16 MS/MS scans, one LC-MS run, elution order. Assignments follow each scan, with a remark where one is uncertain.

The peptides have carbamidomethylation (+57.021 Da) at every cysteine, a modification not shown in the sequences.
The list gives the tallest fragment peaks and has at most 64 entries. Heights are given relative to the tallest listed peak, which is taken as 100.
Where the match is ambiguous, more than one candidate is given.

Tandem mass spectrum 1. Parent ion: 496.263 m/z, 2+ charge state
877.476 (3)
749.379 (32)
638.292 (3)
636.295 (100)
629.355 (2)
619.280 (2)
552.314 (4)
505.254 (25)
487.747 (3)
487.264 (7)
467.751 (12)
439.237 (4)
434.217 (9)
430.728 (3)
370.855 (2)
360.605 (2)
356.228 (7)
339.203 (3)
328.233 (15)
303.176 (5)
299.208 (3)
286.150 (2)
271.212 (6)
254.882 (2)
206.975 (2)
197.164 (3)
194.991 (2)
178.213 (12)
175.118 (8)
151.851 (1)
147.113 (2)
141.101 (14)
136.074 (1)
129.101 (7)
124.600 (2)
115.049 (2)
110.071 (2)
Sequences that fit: {"K[+114.0429]LMAMQR": "secure"}
Annotated peaks: 175.118 y1, 286.150 y2-17, 303.176 y2, 328.233 a2, 339.203 b2-17, 356.228 b2, 434.217 y3, 487.264 b3, 487.747 prec-17^2+, 505.254 y4, 636.295 y5, 749.379 y6

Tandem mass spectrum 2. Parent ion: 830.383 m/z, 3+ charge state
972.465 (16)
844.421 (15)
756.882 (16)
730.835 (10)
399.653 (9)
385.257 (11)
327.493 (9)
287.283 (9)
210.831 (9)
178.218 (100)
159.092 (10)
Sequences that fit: {"WCDCK[+114.0429]LPNSK[+114.0429]QSQDEPLR": "outside chance"}
Annotated peaks: 159.092 Imm-W, 385.257 y3, 756.882 y12^2+, 844.421 y7, 972.465 y8

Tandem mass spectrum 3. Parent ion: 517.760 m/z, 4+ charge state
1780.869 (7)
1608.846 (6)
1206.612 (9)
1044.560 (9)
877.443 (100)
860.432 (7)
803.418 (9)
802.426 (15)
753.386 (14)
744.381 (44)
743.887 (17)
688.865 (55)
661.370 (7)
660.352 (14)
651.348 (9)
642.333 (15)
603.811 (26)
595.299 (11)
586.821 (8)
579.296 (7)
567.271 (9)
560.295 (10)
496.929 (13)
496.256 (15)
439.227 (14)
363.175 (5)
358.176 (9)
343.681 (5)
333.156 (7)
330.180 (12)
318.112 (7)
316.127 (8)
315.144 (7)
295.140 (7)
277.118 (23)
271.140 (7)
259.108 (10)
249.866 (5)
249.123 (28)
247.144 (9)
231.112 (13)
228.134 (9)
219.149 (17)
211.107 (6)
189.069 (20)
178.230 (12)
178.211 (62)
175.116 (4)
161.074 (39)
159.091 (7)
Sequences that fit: {"GMEFVQGLSK[+114.0429]PGRPHQW": "secure"}
Annotated peaks: 159.091 Imm-W, 161.074 a2, 189.069 b2, 219.149 internal FV-28, 228.134 internal VQ, 247.144 internal FV, 249.123 internal EF-28, 259.108 internal EF-18, 277.118 internal EF, 315.144 y2-18, 316.127 y2-17, 318.112 b3, 330.180 internal SK[+114.0429], 333.156 y2, 439.227 y7^2+, 560.295 y8^2+, 567.271 y4, 579.296 b15^3+, 595.299 y9-17^2+, 603.811 y9^2+, 651.348 y10-18^2+, 660.352 y10^2+, 688.865 y11^2+, 743.887 y12-18^2+, 744.381 y12-17^2+, 802.426 y13^2+, 877.443 y7, 1206.612 y9

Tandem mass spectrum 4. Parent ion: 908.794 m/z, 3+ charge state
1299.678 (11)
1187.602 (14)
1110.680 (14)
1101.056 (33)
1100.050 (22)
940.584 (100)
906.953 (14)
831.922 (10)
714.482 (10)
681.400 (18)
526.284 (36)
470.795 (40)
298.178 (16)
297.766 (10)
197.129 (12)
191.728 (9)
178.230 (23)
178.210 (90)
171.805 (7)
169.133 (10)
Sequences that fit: {"PVTVEPM[+15.9949]DQLDDEEGLPEK[+114.0429]LVIK": "probable"}
Annotated peaks: 169.133 a2, 197.129 b2, 298.178 b3, 470.795 y7^2+, 526.284 b5, 714.482 y5, 940.584 y7, 1100.050 y18^2+, 1110.680 y9

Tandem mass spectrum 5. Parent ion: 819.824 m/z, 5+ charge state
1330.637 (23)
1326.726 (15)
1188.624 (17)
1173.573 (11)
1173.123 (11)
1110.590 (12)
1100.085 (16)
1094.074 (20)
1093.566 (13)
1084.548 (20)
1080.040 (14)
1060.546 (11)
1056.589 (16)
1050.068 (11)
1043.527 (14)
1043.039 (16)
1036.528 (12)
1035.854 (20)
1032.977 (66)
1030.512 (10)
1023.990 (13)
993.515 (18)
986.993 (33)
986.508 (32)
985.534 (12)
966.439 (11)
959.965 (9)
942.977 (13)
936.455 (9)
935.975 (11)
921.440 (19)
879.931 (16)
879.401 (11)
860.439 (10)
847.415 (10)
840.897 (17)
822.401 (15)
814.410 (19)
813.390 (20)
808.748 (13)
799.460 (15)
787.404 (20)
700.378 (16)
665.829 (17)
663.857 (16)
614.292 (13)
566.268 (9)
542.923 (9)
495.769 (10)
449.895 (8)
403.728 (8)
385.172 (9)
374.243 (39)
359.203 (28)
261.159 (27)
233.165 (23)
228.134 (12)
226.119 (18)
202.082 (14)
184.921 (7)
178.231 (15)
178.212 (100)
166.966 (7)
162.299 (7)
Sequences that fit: {"LNKPQPQPSPLLSTHHTQEEDISSK[+114.0429]MASVVIDDLPK picked at isotope +1": "uncertain", "LNK[+114.0429]PQPQPSPLLSTHHTQEEDISSKMASVVIDDLPK picked at isotope +1": "outside chance"}
The fragments leave the site open.
Annotated peaks (best match): 228.134 b2, 403.728 b7^2+, 495.769 b9^2+, 700.378 y6, 799.460 y7, 1036.528 y18-18^2+, 1056.589 y10

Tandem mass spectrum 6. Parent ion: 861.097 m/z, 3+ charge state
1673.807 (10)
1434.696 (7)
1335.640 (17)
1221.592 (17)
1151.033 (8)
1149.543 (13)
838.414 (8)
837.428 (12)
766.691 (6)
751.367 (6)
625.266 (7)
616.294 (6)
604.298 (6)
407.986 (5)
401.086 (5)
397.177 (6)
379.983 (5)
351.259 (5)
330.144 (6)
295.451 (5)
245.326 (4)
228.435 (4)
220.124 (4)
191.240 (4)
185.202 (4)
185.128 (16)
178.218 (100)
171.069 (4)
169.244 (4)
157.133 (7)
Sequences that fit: {"IAVPSYYNPAAVNPMK[+114.0429]FAEQEK": "probable"}
Annotated peaks: 157.133 a2, 185.128 b2, 604.298 y5, 625.266 internal PSYYN, 751.367 y6, 837.428 y14^2+, 1149.543 y19^2+, 1221.592 y9, 1335.640 y10, 1434.696 y11, 1673.807 y14

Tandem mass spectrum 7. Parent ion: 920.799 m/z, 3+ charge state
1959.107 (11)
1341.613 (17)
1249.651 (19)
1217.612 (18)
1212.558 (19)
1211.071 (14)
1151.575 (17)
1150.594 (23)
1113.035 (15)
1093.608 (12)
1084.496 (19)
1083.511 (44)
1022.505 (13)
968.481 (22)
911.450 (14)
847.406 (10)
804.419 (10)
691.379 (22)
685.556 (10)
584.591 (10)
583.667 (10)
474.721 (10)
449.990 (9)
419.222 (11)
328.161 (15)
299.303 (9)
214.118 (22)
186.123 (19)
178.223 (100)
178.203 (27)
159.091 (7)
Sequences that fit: {"NVNPK[+114.0429]SPITELLEQN[+0.9840]GGYGSATLSR": "probable"}
Annotated peaks: 186.123 a2, 214.118 b2, 328.161 b3, 691.379 y7, 911.450 y9, 968.481 y10, 1083.511 y11

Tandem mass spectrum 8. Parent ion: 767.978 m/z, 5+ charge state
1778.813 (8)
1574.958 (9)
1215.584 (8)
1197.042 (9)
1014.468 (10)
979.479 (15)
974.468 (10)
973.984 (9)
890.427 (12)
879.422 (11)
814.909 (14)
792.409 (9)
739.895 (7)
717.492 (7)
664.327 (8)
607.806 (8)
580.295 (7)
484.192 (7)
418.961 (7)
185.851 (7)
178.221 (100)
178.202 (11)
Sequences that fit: {"HVGDLGNVTADK[+114.0429]DGVADVSIEDSVISLSGDHCIIGR picked at isotope +1": "uncertain"}
Annotated peaks: 607.806 y11^2+, 664.327 y12^2+, 792.409 b8, 814.909 y15^2+, 879.422 y16^2+, 974.468 b19-17^2+, 979.479 y18^2+, 1014.468 y9, 1778.813 b17

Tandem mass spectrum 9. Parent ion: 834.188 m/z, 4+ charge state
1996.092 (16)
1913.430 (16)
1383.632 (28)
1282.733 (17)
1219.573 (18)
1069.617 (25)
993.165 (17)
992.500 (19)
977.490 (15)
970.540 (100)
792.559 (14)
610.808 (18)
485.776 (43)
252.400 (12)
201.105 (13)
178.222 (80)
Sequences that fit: unidentified

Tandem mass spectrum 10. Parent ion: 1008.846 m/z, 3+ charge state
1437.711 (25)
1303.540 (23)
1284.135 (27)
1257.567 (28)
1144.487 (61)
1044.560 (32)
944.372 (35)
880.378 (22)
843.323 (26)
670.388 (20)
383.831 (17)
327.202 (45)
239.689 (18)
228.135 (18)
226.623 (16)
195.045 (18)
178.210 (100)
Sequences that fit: {"VVQMLGSLGGQINK[+114.0429]NLLTVTSSDEM[+15.9949]MK picked at isotope +1": "outside chance", "VVQMLGSLGGQINK[+114.0429]NLLTVTSSDEMM[+15.9949]K picked at isotope +1": "outside chance"}
The fragments leave the site open.
Annotated peaks (best match): 228.135 internal LGG, 327.202 b3, 843.323 y7, 880.378 y8-64, 944.372 y8, 1144.487 y10, 1257.567 y11

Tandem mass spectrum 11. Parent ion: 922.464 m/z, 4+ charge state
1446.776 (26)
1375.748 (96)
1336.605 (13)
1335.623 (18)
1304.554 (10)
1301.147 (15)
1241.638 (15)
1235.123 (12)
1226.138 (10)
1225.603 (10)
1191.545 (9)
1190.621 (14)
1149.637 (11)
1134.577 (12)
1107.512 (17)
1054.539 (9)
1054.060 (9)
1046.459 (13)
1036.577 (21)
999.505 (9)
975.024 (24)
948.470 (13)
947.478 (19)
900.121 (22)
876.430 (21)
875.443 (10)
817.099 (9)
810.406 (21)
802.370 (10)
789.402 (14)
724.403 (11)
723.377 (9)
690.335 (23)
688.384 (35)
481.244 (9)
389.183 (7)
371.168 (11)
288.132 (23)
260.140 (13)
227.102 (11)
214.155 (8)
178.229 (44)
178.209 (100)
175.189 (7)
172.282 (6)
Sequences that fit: {"QIYIYNEK[+114.0429]IVN[+0.9840]GHLQPNLVDLCASVAELDDK": "uncertain", "QIYIYN[+0.9840]EK[+114.0429]IVNGHLQPNLVDLCASVAELDDK": "outside chance", "QIYIYNEK[+114.0429]IVNGHLQPN[+0.9840]LVDLCASVAELDDK": "outside chance"}
Annotated peaks (best match): 214.155 a2, 690.335 y6, 789.402 y7, 876.430 y8, 947.478 y9, 1107.512 y10, 1335.623 y12

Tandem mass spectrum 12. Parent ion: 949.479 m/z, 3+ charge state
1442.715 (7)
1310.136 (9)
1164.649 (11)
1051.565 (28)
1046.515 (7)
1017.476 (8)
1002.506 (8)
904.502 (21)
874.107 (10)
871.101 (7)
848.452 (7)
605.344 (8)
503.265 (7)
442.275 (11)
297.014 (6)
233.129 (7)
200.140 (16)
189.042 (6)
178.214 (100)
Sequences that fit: {"NLPYK[+114.0429]ITAEEMYDIFGK[+114.0429]YGPIR": "outside chance"}
Annotated peaks: 200.140 a2, 442.275 y4, 605.344 y5, 904.502 y7, 1051.565 y8, 1164.649 y9, 1310.136 y20^2+, 1442.715 y11

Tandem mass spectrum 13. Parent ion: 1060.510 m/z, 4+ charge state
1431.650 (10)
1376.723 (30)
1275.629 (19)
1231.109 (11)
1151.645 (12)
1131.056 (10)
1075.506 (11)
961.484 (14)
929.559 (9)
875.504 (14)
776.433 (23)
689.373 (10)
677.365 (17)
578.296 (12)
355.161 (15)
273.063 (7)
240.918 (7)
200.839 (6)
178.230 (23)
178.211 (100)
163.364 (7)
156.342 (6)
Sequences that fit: {"HLPDQEQLNSLSQFK[+114.0429]SEYSNLCEPEQFVVVMSNVK picked at isotope +1": "uncertain"}
Annotated peaks: 355.161 internal PEQ, 578.296 y5, 677.365 y6, 776.433 y7, 875.504 y8, 1075.506 b9, 1275.629 b11, 1376.723 y12, 1431.650 b23^2+

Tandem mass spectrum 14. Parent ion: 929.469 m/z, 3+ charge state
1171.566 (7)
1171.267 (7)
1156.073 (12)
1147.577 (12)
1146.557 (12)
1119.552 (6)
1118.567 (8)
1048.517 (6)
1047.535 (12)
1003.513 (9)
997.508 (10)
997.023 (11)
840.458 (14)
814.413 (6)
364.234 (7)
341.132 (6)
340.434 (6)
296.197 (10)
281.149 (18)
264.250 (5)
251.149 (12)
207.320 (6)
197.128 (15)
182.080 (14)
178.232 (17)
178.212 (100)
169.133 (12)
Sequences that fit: {"LHISEFLYDK[+114.0429]ALTFAETSEPVVY": "probable"}
Annotated peaks: 182.080 y1, 251.149 b2, 281.149 y2, 296.197 internal PVV, 364.234 b3, 814.413 b13-18^2+, 840.458 b7, 997.023 b16^2+, 1003.513 b8, 1047.535 b17^2+, 1118.567 b9, 1146.557 b19-18^2+

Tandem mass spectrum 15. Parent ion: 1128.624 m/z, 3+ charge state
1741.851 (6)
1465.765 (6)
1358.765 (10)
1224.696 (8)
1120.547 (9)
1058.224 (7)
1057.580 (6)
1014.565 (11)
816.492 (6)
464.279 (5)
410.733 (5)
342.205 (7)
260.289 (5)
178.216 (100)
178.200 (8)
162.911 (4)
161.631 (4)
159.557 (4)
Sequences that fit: {"VIPLEDPLGPAVITLLLDECPLPTK[+114.0429]DALQK picked at isotope +1": "uncertain", "VIPLEDPLGPAVITLLLDECPLPTKDALQK[+114.0429] picked at isotope +1": "outside chance"}
The fragments leave the site open.
Annotated peaks (best match): 1014.565 y8, 1224.696 y10, 1358.765 y24^2+, 1741.851 y14

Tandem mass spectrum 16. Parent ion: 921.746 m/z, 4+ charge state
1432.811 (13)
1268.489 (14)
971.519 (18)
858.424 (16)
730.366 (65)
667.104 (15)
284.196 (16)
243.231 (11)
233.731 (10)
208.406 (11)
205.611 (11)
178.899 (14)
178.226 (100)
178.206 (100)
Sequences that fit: {"GLLPEPNPVQIMK[+114.0429]SLNNPAMLQVLLQPQLCGR picked at isotope +1": "uncertain"}
Annotated peaks: 284.196 b3, 730.366 y6, 858.424 y7, 971.519 y8

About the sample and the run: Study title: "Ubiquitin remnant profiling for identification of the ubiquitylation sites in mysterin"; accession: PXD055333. The sample was prepared from Homo sapiens. The study maps ubiquitylation sites in the ubiquitin ligase mysterin by ubiquitin remnant (K-ε-GG) profiling. HEK293T cells transiently expressed FLAG-tagged wild-type mysterin or its RING finger, RZ finger, ATPase, or combined mutants, or an empty mock control, each in duplicate. The protease used was trypsin. The spectra come from Orbitrap Fusion Lumos, and fragmentation was by HCD.